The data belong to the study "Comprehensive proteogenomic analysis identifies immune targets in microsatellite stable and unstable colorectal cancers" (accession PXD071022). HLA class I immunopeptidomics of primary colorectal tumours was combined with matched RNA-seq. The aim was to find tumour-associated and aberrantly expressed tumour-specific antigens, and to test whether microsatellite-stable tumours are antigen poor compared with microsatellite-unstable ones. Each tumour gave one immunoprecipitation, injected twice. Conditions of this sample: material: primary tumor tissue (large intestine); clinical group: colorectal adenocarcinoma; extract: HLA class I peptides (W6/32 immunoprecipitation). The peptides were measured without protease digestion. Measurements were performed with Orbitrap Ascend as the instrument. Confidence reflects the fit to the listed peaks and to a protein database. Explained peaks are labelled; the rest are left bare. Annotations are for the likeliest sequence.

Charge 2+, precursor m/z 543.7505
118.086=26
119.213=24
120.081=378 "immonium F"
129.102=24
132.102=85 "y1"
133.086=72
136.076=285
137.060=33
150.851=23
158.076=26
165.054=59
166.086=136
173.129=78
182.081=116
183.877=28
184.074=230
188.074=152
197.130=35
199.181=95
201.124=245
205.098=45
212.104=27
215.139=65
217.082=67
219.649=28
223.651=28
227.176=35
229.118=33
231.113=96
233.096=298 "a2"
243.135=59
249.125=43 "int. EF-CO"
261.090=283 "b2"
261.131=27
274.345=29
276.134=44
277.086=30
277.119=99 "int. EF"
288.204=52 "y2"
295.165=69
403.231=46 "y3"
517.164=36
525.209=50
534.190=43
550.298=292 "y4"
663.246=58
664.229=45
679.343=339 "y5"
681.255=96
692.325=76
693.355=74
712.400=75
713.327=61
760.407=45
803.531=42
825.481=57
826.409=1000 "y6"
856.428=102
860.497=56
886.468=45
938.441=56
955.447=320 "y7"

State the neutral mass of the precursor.
1085.486 Da, which is the difference m/z − 1.00728 multiplied by 2.

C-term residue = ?
Leucine or isoleucine [L/I].

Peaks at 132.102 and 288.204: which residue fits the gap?
A gap of 156.102 fits arginine (R), residue mass 156.101.

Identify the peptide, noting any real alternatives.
{"MEFEFDRL": "secure"}